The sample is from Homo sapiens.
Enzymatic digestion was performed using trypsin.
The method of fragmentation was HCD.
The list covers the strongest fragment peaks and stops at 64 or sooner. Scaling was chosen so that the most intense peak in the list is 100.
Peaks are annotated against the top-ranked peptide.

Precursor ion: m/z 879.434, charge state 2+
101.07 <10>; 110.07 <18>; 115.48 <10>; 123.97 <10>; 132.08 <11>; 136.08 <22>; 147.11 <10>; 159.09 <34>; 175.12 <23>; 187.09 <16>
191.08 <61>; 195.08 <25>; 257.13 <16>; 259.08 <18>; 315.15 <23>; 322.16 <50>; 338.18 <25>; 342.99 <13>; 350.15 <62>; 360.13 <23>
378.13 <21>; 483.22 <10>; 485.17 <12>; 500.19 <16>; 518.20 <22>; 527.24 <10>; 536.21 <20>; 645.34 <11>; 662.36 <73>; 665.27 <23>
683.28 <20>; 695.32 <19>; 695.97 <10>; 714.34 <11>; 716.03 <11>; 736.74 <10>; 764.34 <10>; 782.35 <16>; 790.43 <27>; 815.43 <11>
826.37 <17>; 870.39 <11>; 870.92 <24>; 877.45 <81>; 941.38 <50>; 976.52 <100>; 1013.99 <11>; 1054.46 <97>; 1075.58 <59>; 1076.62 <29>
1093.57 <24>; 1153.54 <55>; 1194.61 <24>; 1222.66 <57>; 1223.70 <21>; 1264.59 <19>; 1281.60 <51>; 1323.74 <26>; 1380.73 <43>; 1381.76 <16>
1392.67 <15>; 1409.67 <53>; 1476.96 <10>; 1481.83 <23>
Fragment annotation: 175.12 is y1 +R, 338.18 is y2 +Y, 662.36 is y5 +PLN, 790.43 is y6 +Q, 877.45 is y7 +S, 976.52 is y8 +V, 1075.58 is y9 +V, 1222.66 is y10 +F, 1380.73 is y12 +GT, 378.13 is b3 +[+42.0106]-M[+15.9949]ST, 536.21 is b5 +GT, 683.28 is b6 +F, 782.35 is b7 +V, 645.34 is y5-17, 259.08 is b2-18, 360.13 is b3-18, 518.20 is b5-18, 665.27 is b6-18, 764.34 is b7-18, 870.92 is prec-17(2+), 101.07 is imm(Q), 136.08 is imm(Y)
Proposed sequence: [+42.0106]-M[+15.9949]STGTFVVSQPLNYR - secure, 99%
PTMs: acetylation on the N-terminus and oxidation on M1 | Calculated mass: 1756.8454 Da | Share of listed intensity explained: 41% | Backbone bonds with an ion: 9 of 14 | Source protein: 4-trimethylaminobutyraldehyde dehydrogenase (ALDH9A1, P49189) | Taxon: Homo sapiens | Measured neutral mass: 1756.853 Da | Residues the ladder does not order: M1-T3, G4-T5, P11-N13